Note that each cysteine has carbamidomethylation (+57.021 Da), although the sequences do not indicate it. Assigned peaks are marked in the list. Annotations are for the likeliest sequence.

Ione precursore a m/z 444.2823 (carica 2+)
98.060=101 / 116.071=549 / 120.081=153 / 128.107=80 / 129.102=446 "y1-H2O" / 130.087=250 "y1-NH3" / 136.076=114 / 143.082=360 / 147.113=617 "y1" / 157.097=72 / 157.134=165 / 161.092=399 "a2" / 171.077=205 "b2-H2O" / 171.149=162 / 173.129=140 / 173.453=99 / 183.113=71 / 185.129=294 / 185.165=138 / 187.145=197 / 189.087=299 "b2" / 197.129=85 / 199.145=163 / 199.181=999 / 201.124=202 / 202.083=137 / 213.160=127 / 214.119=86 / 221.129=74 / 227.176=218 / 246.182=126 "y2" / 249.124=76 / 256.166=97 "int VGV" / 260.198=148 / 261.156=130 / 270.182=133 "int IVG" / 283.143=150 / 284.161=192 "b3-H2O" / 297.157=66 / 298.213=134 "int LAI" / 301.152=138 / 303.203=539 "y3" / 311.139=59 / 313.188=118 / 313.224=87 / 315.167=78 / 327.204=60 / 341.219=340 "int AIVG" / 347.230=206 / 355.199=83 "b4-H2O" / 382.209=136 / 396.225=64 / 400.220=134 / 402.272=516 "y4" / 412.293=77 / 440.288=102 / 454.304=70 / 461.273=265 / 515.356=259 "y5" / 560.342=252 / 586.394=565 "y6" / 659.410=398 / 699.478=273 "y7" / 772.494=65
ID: STLAIVGVK - confident
Modifications: none
Bond coverage: 7 of 8
Protein match: Transcriptional regulator, DeoR family (lacR, D5RB96)
Species: Fusobacterium nucleatum
Residues whose order the peaks leave open: S1-T2
Likely co-fragmented peptide: LIVVNSLK [z=2] - b2 227.176, y2 260.198, y3 347.230, y4 461.273, y5 560.342, y6 659.410, y7 772.494

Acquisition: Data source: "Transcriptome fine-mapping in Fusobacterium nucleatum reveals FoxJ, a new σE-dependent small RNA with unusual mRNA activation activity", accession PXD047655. Sampled organism(s): Fusobacterium nucleatum subsp. nucleatum ATCC 23726. Sample conditions: strain: ATCC 23726; material: cells; genome: NZ_CP028109.1. The digestion used trypsin. Spectra were acquired by HCD fragmentation; the instrument was Orbitrap Fusion.